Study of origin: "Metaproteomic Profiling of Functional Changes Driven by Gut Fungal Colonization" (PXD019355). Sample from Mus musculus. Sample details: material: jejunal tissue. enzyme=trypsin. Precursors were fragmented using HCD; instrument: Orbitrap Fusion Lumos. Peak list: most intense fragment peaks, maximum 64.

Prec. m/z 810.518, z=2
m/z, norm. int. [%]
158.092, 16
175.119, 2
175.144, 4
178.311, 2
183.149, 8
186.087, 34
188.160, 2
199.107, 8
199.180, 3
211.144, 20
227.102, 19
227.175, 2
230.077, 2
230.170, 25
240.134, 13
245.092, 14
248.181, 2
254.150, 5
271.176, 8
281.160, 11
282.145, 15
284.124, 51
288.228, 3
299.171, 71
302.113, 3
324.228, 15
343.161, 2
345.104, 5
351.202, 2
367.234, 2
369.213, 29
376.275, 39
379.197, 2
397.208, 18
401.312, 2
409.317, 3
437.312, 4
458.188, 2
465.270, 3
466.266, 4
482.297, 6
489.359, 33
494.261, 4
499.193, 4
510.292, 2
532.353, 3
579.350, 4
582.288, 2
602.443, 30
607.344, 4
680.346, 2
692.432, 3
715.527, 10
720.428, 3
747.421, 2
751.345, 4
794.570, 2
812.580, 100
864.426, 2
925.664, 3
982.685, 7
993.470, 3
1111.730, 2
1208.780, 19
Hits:
1. NALLPEGIPLLLK[TMT6plex] [secure]
Mods: a TMT 6/10/11-plex tag on K13 | Molecular formula: C74[13C]4H135N16[15N]O19 | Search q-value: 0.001 | Protein match: Microsomal triglyceride transfer protein large subunit (Mttp, O08601)
Peak annotations: {"a2": 158.092, "internal-LP-CO": 183.149, "b2": 186.087, "internal-PE-CO": 199.107, "internal-LL-CO": 199.180, "internal-LP": 211.144, "internal-PE": 227.102, "internal-LL": 227.175, "tag ion": 230.170, "a3": 271.176, "b3-H2O": 281.160, "b3-NH3": 282.145, "internal-PEG": 284.124, "b3": 299.171, "internal-LLP": 324.228, "y1": 376.275, "internal-LPEG": 397.208, "internal-IPLL": 437.312, "y2": 489.359, "internal-PEGIP": 494.261, "y3": 602.443, "internal-PEGIPL": 607.344, "y4": 715.527, "y5": 812.580, "y6": 925.664, "y7": 982.685, "y8": 1111.730, "y9": 1208.780}